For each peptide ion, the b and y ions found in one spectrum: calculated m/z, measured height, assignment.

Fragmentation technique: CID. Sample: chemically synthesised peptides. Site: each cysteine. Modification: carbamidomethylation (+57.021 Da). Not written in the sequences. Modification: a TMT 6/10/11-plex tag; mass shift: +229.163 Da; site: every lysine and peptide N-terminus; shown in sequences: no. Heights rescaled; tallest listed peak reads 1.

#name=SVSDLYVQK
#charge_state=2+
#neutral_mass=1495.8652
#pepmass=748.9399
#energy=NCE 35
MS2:
376.276/0.640 y1
416.271/0.100 b2
497.792/0.010 y6++
503.303/0.040 b3
504.334/0.910 y2
541.308/0.020 y7++
603.403/0.850 y3
618.330/0.040 b4
731.414/0.130 b5
879.550/0.030 y5
894.477/1.000 b6
993.545/0.980 b7
994.577/0.380 y6
1121.604/0.540 b8
1180.677/0.010 y8

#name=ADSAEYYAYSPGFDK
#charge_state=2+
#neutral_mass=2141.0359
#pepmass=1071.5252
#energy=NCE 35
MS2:
376.276/0.350 y1
416.234/0.330 b2
491.303/0.090 y2
503.266/0.130 b3
574.303/0.170 b4
638.371/0.060 y3
695.393/0.150 y4
703.346/0.480 b5
792.445/1.000 y5
866.409/0.490 b6
879.477/0.590 y6
1029.473/0.360 b7
1042.541/0.230 y7
1100.510/0.710 b8
1113.578/0.440 y8
1263.573/0.610 b9
1276.641/0.350 y9
1350.605/0.510 b10
1439.704/0.250 y10
1504.679/0.020 b12
1568.747/0.080 y11
1639.784/0.040 y12
1651.748/0.030 b13
1726.816/0.200 y13
1766.775/0.210 b14
1841.843/0.040 y14

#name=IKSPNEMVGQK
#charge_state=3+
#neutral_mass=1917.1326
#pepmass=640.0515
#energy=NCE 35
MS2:
252.671/0.010 y2++
330.716/0.010 y4++
343.254/0.060 b1
350.760/0.070 b2++
376.276/0.230 y1
394.276/0.110 b3++
442.802/0.020 b4++
499.824/0.120 b5++
504.334/0.120 y2
561.356/0.810 y3
564.345/1.000 b6++
566.305/0.050 y8++
609.821/0.120 y9++
629.865/0.760 b7++
660.424/0.300 y4
679.399/0.680 b8++
700.512/0.050 b2
707.910/0.170 b9++
771.939/0.180 b10++
787.544/0.050 b3
788.450/0.300 y10++
791.465/0.450 y5
920.507/0.070 y6
998.640/0.020 b5
1034.550/0.010 y7
1127.682/0.020 b6
1131.603/0.050 y8
1218.635/0.030 y9
1258.723/0.020 b7
1357.791/0.010 b8

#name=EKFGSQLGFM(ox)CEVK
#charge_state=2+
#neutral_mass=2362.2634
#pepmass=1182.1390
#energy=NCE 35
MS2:
359.213/0.045 b1
376.276/0.682 y1
475.344/0.409 y2
604.387/0.182 y3
614.817/0.045 y8++
624.871/0.045 b7++
716.471/0.409 b2
726.916/0.091 b9++
764.417/0.273 y4
863.539/0.500 b3
911.453/0.182 y5
920.561/0.227 b4
944.971/0.318 b12++
994.505/0.455 b13++
1003.036/0.955 y13++
1007.593/0.273 b5
1058.521/0.091 y6
1115.543/1.000 y7
1135.651/0.818 b6
1228.627/0.227 y8
1248.735/0.773 b7
1305.757/0.136 b8
1356.685/0.045 y9
1443.717/0.136 y10
1452.825/0.545 b9
1500.739/0.409 y11
1599.860/0.091 b10
1647.807/0.318 y12
1759.891/0.091 b11
1888.934/0.318 b12
1988.002/0.545 b13

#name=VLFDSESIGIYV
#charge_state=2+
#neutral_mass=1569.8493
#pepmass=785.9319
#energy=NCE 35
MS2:
281.150/0.366 y2
329.239/0.024 b1
442.323/0.073 b2
451.255/0.098 y4
564.339/0.098 y5
589.391/1.000 b3
651.371/0.122 y6
704.418/0.049 b4
920.493/0.146 b6
1007.525/0.122 b7
1120.609/0.415 b8
1177.630/0.366 b9
1290.714/0.927 b10

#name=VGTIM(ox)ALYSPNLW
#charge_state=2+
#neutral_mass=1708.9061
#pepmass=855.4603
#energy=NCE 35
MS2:
529.277/0.231 y4
600.392/0.051 b4
616.309/0.616 y5
747.427/0.051 b5
779.372/0.256 y6
818.464/0.103 b6
892.456/0.026 y7
931.548/0.410 b7
963.493/0.026 y8
1094.612/1.000 b8
1110.529/0.026 y9
1181.644/0.410 b9

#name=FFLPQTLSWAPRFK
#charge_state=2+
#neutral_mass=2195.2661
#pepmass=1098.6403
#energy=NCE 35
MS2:
376.276/0.040 y1
377.239/0.180 b1
523.344/0.060 y2
524.307/0.440 b2
637.391/0.480 b3
679.445/0.010 y3
734.444/0.020 b4
776.498/0.220 y4
780.448/0.150 y11++
837.472/0.070 b12++
847.535/0.150 y5
862.502/0.050 b5
911.006/0.090 b13++
963.550/0.090 b6
1033.615/0.100 y6
1076.634/0.120 b7
1120.646/0.180 y7
1163.666/0.060 b8
1233.731/0.100 y8
1334.778/0.090 y9
1349.745/0.020 b9
1420.783/0.090 b10
1462.837/0.040 y10
1517.835/0.010 b11
1559.890/1.000 y11
1672.974/0.110 y12
1673.937/0.080 b12
1820.042/0.100 y13
1821.005/0.090 b13

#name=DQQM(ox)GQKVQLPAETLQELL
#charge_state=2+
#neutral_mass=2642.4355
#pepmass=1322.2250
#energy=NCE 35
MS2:
473.256/0.010 b2
601.314/0.020 b3
759.411/0.040 b9++
815.953/0.060 b10++
864.479/0.030 b11++
899.998/0.020 b12++
933.430/0.030 b6
964.519/0.080 b13++
1013.551/0.130 y9
1015.043/0.070 b14++
1071.585/0.120 b15++
1126.635/0.070 y10
1135.614/0.150 b16++
1200.136/0.350 b17++
1254.694/0.020 y11
1256.678/0.290 b18++
1290.688/1.000 b7
1389.756/0.070 b8
1517.815/0.100 b9
1630.899/0.200 b10
1711.020/0.020 y13
1798.989/0.010 b12
1896.100/0.010 y15
1928.031/0.010 b13

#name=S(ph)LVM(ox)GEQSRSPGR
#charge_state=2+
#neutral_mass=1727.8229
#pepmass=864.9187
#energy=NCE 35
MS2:
329.193/0.650 y3
330.183/0.080 y6++
397.169/0.120 b1
416.225/0.440 y4
458.733/0.030 y8++
487.244/0.030 y9++
510.253/0.020 b2
572.326/0.130 y5
609.321/0.230 b3
610.296/0.070 y11++
659.358/0.160 y6
666.838/0.550 y12++
700.826/0.050 b10++
749.352/0.170 b11++
756.356/0.200 b4
777.863/0.190 b12++
787.417/1.000 y7
813.378/0.080 b5
916.460/0.050 y8
942.421/0.320 b6
973.481/0.310 y9
1070.479/0.070 b7
1120.516/0.270 y10
1157.511/0.010 b8
1219.585/0.120 y11
1313.612/0.110 b9
1332.669/0.210 y12
1400.644/0.090 b10
1554.719/0.090 b12

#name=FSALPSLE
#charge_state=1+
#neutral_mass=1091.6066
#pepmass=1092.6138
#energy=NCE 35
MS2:
377.239/0.070 b1
445.229/0.030 y4
464.271/0.180 b2
535.308/0.450 b3
558.313/0.010 y5
648.392/1.000 b4
745.445/0.030 b5
832.477/0.110 b6
945.561/0.250 b7

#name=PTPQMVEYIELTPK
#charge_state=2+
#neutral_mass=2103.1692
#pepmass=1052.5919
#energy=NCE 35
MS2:
376.276/0.170 y1
428.271/0.160 b2
473.328/1.000 y2
574.376/0.170 y3
653.382/0.140 b4
687.460/0.150 y4
784.422/0.190 b5
790.434/0.010 y11++
816.503/0.170 y5
883.491/0.210 b6
929.587/0.100 y6
1012.534/0.360 b7
1092.650/0.130 y7
1175.597/0.270 b8
1221.693/0.140 y8
1288.681/0.270 b9
1320.761/0.070 y9
1417.724/0.370 b10
1451.802/0.040 y10
1530.807/0.330 b11
1631.855/0.420 b12
1676.913/0.190 y12
1728.908/0.010 b13
1777.961/0.010 y13

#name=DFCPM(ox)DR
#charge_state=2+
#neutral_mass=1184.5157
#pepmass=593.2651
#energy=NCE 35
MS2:
175.119/0.250 y1
290.146/0.060 y2
345.197/1.000 b1
492.266/0.200 b2
534.234/0.140 y4
652.296/0.790 b3
694.265/0.100 y5
749.349/0.030 b4
841.333/0.760 y6
896.384/0.100 b5
1011.411/0.540 b6